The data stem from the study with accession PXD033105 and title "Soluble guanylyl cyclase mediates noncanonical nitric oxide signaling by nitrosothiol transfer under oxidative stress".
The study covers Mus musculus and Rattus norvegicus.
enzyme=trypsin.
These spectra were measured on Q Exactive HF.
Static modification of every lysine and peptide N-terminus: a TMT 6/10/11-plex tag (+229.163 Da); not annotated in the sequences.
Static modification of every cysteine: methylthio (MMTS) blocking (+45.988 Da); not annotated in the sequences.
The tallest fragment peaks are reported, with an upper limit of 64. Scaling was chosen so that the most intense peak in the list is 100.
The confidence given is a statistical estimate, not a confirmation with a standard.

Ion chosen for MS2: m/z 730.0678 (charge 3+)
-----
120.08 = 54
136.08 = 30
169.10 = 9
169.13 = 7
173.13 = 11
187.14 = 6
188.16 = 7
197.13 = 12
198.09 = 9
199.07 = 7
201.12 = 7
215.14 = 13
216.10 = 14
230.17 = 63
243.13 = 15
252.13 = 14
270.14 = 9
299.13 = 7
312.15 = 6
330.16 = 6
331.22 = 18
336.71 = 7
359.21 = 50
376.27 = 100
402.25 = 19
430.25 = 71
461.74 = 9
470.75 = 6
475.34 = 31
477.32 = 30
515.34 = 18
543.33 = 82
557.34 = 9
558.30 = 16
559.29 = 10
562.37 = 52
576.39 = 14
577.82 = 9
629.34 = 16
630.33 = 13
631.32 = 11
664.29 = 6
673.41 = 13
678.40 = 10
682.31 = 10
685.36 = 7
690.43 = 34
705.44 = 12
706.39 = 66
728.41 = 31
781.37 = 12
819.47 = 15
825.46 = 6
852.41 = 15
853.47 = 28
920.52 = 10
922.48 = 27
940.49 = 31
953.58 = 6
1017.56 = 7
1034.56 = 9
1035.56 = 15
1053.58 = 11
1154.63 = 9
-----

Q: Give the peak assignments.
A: 376.27 = y1 +K; 475.34 = y2 +V; 562.37 = y3 +S; 690.43 = y4 +Q; 819.47 = y5 +E; 920.52 = y6 +T; 1034.56 = y7 +N; 359.21 = b1 +E; 430.25 = b2 +A; 543.33 = b3 +L; 706.39 = b4 +Y; 853.47 = b5 +F; 940.49 = b6 +S; 1053.58 = b7 +L; 1154.63 = b8 +T; 673.41 = y4-NH3; 336.71 = y4-H2O++; 922.48 = b6-H2O; 1035.56 = b7-H2O; 331.22 = a1; 402.25 = a2; 515.34 = a3; 678.40 = a4; 825.46 = a5; 173.13 = SL-CO internal; 187.14 = LT-CO internal; 197.13 = LT-H2O internal; 198.09 = TN-H2O internal; 201.12 = SL internal; 215.14 = LT internal; 216.10 = TN internal; 120.08 = imm(F); 136.08 = imm(Y); 230.17 = intact tag

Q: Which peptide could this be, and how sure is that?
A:
- EALYFSLTNTEQSVK - 99%

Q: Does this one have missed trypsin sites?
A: No, none.

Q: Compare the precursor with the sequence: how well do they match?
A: Compared with the calculated m/z (730.0682), the error amounts to -0.6 ppm.

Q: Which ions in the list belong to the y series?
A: y1, y2, y3, y4, y5, y6 and y7.

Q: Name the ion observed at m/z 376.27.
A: Ion y1 is the peak at m/z 376.27: the last residue (K), charge 1+.